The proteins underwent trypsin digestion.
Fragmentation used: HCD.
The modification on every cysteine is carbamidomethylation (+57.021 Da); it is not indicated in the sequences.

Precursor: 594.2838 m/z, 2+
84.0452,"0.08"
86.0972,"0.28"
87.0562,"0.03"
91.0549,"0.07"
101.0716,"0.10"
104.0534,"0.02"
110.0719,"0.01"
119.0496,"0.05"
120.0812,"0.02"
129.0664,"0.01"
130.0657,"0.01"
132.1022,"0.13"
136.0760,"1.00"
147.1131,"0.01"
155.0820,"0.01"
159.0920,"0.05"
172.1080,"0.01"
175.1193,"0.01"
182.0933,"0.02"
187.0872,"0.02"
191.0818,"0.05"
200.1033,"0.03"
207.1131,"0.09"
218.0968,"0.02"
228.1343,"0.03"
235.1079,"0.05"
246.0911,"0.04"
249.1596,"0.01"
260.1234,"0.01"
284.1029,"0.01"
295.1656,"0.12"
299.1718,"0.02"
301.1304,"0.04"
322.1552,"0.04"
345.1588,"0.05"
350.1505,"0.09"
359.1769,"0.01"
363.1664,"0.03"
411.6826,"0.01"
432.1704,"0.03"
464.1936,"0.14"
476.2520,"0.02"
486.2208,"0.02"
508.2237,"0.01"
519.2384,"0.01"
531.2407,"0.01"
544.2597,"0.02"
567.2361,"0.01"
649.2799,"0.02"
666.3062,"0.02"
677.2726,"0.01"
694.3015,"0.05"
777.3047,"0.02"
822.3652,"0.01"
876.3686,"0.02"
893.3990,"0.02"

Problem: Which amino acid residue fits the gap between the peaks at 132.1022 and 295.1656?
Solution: The residue mass of tyrosine (Y) is 163.0633, which matches the gap of 163.0634.

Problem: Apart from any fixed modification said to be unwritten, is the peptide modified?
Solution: None to report.

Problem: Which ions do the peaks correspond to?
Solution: {"Imm-Y": 136.08, "Imm-L/I": 86.10, "b3": 464.19, "y1": 132.10, "y2": 295.17, "Imm-Q": 101.07, "int(AY-CO)": 207.11, "b2": 350.15, "Imm-Q-NH3": 84.05, "Imm-W": 159.09, "int(NMV)": 345.16, "int(AY)": 235.11, "b5": 694.30, "a2": 322.16, "int(WN)": 301.13, "int(NM)": 246.09, "int(QA)": 200.10, "Imm-N": 87.06, "int(VQ)": 228.13, "int(QAY)": 363.17, "int(WNM)": 432.17, "int(VQA)": 299.17, "b7": 893.40, "a5": 666.31, "b7-NH3": 876.37, "y4-H2O": 476.25, "Imm-M": 104.05, "int(NM-CO)": 218.10, "int(QA-CO)": 172.11, "b6": 822.37, "b5-NH3": 677.27, "int(MVQ)": 359.18, "int(WNMV)": 531.24}

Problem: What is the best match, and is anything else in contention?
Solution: YWNMVQAYL
Probability: 0.99

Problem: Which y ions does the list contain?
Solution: y1 and y2.

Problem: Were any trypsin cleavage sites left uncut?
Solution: Missed cleavages: none.

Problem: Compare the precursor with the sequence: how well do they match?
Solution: Error in ppm: +4.1 (calculated m/z 594.2813).

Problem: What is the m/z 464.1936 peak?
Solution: m/z 464.1936 is due to b3, that is, the first 3 residues (YWN), charge 1+.